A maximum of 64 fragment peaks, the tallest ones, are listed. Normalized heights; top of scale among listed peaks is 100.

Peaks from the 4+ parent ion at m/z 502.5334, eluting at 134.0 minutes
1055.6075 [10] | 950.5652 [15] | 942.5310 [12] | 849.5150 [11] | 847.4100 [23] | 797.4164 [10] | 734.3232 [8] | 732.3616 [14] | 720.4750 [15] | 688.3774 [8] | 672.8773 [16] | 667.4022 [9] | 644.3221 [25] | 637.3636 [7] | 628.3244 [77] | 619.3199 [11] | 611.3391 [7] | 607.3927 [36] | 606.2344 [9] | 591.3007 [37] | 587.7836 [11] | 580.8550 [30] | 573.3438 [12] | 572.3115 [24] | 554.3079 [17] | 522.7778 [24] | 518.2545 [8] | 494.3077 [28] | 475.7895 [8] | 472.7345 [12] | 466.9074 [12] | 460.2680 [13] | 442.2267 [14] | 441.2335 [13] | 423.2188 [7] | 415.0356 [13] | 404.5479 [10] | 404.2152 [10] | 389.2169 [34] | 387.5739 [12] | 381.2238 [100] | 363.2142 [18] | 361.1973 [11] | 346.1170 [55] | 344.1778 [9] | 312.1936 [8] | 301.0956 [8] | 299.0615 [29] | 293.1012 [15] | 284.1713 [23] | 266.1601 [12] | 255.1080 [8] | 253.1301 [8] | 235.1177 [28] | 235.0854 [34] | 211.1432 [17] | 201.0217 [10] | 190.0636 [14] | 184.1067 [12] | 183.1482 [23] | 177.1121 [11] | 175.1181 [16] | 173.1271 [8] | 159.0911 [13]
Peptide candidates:
- (+57.02)-C(+57.02)QPYKIPLTELLLPHK, moderate
Observed mass: 2006.104 Da
Peaks accounted for: 190.0636 -> a1, 266.1601 -> y2-H2O, 284.1713 -> y2, 312.1936 -> int(PLT), 346.1170 -> b2, 363.2142 -> y3-H2O, 381.2238 -> y3, 387.5739 -> y10 3+, 389.2169 -> int(PYK), 441.2335 -> int(PLTE), 472.7345 -> b7 2+, 475.7895 -> y8 2+, 494.3077 -> y4, 580.8550 -> y10 2+, 606.2344 -> b4, 607.3927 -> y5, 644.3221 -> b10 2+, 667.4022 -> int(PLTELL), 720.4750 -> y6, 734.3232 -> b5, 847.4100 -> b6, 849.5150 -> y7, 950.5652 -> y8

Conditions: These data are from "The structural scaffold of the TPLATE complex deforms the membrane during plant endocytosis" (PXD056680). Taxonomy: Arabidopsis thaliana. The study determines the structure and flexibility of the plant TPLATE endocytic complex by integrative structural approaches including crosslinking mass spectrometry. Proteolysis: trypsin.